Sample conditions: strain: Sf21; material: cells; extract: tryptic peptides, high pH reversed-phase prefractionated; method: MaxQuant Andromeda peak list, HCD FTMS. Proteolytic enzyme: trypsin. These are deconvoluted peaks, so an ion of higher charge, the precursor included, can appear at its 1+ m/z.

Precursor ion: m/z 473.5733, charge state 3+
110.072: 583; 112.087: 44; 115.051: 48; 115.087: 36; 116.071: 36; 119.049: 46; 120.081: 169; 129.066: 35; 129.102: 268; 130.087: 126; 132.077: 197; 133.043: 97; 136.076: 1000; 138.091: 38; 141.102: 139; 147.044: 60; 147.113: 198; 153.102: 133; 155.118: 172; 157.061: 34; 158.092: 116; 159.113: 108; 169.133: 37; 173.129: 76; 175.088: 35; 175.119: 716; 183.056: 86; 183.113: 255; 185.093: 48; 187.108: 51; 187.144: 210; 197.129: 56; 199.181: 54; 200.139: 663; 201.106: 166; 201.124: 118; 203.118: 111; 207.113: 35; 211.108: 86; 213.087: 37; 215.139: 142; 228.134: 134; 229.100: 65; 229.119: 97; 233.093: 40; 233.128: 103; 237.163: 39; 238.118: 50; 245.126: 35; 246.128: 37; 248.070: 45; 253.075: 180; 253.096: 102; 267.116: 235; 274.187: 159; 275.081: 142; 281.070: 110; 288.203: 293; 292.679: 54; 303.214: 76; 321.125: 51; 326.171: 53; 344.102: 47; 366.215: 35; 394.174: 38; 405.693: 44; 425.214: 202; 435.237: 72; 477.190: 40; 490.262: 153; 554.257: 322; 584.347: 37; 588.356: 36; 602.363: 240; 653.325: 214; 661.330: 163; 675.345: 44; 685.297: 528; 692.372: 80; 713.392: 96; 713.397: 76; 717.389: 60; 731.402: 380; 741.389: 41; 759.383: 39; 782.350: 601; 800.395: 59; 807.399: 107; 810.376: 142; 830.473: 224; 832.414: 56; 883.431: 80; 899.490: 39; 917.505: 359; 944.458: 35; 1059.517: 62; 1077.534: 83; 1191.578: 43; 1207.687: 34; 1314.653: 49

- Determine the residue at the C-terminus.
  Arginine (R).

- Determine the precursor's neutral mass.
  With 1.00728 as the proton mass, (m/z − 1.00728) × 3 = 1417.698 Da.

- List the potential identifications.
  NLNC(+57.02)SVEEGLKR
Match probability: 0.99

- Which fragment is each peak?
  112.087: imm. R-NH3, 133.043: imm. C(cam), 158.092: y1-NH3, 175.119: y1, 200.139: a2, 211.108: b2-NH3, 228.134: b2, 237.163: y4++, 292.679: y5-H2O++, 303.214: y2, 584.347: y5-H2O, 602.363: y5, 713.392: y6-H2O, 731.402: y6, 830.473: y7, 899.490: y8-H2O, 917.505: y8, 1059.517: y9-H2O, 1077.534: y9, 1191.578: y10

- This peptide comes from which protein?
  hydroxymethylglutaryl-CoA lyase (LOC118274250, A0A9R0DC11, Spodoptera frugiperda), residues 133 to 144.

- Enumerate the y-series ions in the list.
  y1, y2, y4, y5, y6, y7, y8, y9 and y10.